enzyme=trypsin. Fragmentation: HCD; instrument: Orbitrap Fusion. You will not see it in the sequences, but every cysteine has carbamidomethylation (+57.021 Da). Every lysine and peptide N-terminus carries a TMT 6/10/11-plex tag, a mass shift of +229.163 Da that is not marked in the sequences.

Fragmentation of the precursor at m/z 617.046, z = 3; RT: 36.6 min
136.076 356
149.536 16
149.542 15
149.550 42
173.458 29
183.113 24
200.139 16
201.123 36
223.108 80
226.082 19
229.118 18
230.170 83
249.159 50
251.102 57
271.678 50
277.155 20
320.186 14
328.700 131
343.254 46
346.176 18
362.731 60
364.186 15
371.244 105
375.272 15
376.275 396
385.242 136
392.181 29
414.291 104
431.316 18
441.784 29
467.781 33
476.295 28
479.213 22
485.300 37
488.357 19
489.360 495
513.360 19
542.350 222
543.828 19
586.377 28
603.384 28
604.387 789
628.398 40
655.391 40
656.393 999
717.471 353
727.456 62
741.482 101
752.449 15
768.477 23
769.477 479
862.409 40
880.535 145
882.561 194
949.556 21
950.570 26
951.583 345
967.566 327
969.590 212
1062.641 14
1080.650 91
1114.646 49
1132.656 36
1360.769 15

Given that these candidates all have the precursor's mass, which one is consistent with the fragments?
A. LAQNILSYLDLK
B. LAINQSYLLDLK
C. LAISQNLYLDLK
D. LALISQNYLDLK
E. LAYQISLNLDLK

Option: A; peptide: LAQNILSYLDLK.

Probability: 0.99
Annotation:
- immonium Y, 136.08
- int LS-H2O, 183.11
- int LS, 201.12
- int SY-CO, 223.11
- int LD, 229.12
- cleaved tag, 230.17
- int YL-CO, 249.16
- int SY, 251.10
- int YL, 277.16
- b1, 343.25
- int LSY-H2O, 346.18
- int LSY, 364.19
- y1, 376.28
- int YLD, 392.18
- b2, 414.29
- int SYLD, 479.21
- y2, 489.36
- b3, 542.35
- y3-H2O, 586.38
- y3, 604.39
- a4, 628.40
- b4, 656.39
- y4, 717.47
- a5, 741.48
- b5-NH3, 752.45
- b5, 769.48
- y5, 880.54
- b6, 882.56
- y6-H2O, 949.56
- b7-H2O, 951.58
- y6, 967.57
- b7, 969.59
- y7-H2O, 1062.64
- y7, 1080.65
- b8-H2O, 1114.65
- b8, 1132.66
- b10, 1360.77